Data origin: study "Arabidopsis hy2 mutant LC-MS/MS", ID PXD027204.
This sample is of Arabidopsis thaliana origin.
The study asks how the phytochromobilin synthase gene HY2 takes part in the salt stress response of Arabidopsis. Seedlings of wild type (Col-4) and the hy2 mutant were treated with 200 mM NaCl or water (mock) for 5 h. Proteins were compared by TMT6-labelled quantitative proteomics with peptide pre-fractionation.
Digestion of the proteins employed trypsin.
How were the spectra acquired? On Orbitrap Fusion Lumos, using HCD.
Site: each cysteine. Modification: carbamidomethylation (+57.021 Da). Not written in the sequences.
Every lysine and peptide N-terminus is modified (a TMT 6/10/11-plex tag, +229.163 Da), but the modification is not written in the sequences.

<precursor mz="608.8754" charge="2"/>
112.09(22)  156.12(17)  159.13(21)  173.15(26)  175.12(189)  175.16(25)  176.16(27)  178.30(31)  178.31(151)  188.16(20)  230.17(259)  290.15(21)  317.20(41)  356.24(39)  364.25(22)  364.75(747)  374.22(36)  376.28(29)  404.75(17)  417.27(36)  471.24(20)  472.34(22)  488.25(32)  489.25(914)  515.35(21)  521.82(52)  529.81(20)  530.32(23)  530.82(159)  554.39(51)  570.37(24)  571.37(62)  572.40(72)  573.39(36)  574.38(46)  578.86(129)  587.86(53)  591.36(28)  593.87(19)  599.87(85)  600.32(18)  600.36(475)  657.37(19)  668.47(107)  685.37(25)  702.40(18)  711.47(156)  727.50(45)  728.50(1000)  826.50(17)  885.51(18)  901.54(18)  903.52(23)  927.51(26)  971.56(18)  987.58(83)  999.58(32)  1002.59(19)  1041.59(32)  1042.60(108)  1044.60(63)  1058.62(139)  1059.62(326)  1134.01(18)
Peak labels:
175.12: y1
728.50: y4
364.75: y4++
317.20: b1
374.22: b2
489.25: b3
685.37: b5
521.82: b6++
515.35: y2-NH3
711.47: y4-NH3
356.24: y4-NH3++
826.50: y5-NH3
471.24: b3-H2O
657.37: a5
599.87: parent-H2O++
600.36: parent-NH3++
554.39: int(PVK)
112.09: imm R-NH3
230.17: cleaved tag
ID: SGDPVKR, probability 80%
Precursor neutral mass: 1215.736 Da